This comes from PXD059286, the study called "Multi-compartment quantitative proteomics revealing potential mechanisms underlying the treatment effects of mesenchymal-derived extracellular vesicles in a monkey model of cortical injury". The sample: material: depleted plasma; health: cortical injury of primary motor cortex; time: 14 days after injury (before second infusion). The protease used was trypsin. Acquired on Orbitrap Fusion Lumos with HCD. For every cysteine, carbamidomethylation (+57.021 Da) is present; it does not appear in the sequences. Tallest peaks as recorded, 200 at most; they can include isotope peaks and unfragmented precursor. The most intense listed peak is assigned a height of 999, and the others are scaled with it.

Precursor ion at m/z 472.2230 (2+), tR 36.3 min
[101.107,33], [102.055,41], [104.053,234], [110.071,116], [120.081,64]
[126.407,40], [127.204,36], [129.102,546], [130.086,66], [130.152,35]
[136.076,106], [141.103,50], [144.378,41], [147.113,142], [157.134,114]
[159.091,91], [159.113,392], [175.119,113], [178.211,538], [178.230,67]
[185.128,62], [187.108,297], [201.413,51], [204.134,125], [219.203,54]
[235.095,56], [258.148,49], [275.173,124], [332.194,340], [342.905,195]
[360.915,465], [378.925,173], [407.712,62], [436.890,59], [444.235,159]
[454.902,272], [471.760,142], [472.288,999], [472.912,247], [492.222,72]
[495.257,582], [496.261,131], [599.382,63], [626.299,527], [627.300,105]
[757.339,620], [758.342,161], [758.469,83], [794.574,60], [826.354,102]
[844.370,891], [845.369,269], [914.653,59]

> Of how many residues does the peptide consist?
Peptide length = 9 residues.

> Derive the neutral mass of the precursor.
First m/z − 1.00728, then × 2: 942.431 Da.

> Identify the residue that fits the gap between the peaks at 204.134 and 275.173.
Difference 71.039, in line with alanine (A) (residue mass 71.037).

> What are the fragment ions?
844.370 (y8+), 757.339 (y7+), 495.257 (y5+), 129.102 (y1-H2O+), 626.299 (y6+), 159.113 (a2+), 332.194 (y4+), 187.108 (b2+), 845.369 (y8+ M+1), 104.053 (Imm-M), 758.342 (y7+ M+1), 147.113 (y1+), 496.261 (y5+ M+1), 204.134 (y2+), 275.173 (y3+), 136.076 (Imm-Y), 627.300 (y6+ M+1), 826.354 (y8-H2O+), 130.086 (y1-NH3+), 258.148 (y3-NH3+), 101.107 (Imm-K)

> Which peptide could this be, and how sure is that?
- VSMMYGAGK 0.99

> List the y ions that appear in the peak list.
y1, y2, y3, y4, y5, y6, y7 and y8.

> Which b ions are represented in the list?
b2.

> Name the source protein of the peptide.
Serpin family A member 10 (SERPINA10, F7F6Y0), residues 265 to 273; number of other genes with the same peptide: 1.